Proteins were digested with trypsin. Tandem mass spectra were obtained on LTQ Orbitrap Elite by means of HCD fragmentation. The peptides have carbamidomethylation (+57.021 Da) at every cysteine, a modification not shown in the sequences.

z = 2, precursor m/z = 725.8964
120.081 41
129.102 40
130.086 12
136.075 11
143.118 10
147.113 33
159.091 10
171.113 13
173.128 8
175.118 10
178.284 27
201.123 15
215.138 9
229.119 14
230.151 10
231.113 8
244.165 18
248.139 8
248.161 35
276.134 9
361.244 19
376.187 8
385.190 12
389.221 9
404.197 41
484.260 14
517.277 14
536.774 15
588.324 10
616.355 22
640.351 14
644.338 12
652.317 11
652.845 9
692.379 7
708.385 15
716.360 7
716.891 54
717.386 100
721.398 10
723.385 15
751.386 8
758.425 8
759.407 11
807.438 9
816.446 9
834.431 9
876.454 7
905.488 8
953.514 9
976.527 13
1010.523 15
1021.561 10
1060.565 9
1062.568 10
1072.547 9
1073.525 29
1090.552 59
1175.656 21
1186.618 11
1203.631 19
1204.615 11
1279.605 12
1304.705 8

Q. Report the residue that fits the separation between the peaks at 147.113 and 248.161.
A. Gap of 101.048 observed, consistent with residue mass 101.048 for threonine (T).

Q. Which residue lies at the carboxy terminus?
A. K (lysine).

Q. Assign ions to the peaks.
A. 147.113 y1+ +K; 248.161 y2+ +T; 361.244 y3+ +I; 759.407 y6+ +PWD; 1062.568 y8+ +FR; 1175.656 y9+ +L; 588.324 y9++; 276.134 b2+ +QF; 389.221 b3+ +L; 692.379 b5+ +FR; 1090.552 b8+ +PWD; 1203.631 b9+ +I; 652.845 b10++ +T; 129.102 y1-H2O+; 130.086 y1-NH3+; 230.151 y2-H2O+; 644.338 y5-H2O+; 1304.705 y10-H2O+; 1072.547 b8-H2O+; 1073.525 b8-NH3+; 536.774 b8-H2O++; 1186.618 b9-NH3+; 248.139 a2+; 716.891 p-H2O++; 717.386 p-NH3++; 201.123 internal-DI-CO; 215.138 internal-IT; 229.119 internal-DI; 120.081 imm F; 159.091 imm W

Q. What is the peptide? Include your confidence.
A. {"QFLFRPWDITK": "secure, 99%"}

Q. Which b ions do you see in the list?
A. b2, b3, b5, b8, b9 and b10.